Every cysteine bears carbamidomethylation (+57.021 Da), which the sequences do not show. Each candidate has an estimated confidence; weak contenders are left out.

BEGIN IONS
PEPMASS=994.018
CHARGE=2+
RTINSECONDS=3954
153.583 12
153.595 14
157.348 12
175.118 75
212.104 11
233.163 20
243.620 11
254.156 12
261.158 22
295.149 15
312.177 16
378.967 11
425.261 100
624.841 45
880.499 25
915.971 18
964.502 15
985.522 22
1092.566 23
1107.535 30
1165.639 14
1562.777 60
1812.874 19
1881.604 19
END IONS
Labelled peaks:
y1 +R 175.12
y2 +H 312.18
y3 +I 425.26
y7 880.50
y9 +PD 1092.57
y10^2 +R 624.84
b2 +IF 261.16
b9 1107.54
b13 1562.78
y2-NH3 295.15
a2 233.16
precursor-NH3^2 985.52
Plausible peptides:
#1 IFYSIDRPDQIVDIHR	90%
Matched intensity: 73%
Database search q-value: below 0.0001
Protein's organism: Nitrospira moscoviensis

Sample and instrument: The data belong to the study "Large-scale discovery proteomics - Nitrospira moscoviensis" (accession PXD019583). Biological source: Nitrospira moscoviensis. Recorded for this sample: run type: fraction series; strain: M-1; genome: NZ_CP011801.1; material: cells; medium: NOB mineral salts medium with nitrite; setting: membrane bioreactor, steady state; extract: soluble protein fraction, high pH reversed-phase fractionated; fraction: high pH fraction 6. Protein digestion was performed with trypsin. What were the spectra measured on? Q Exactive.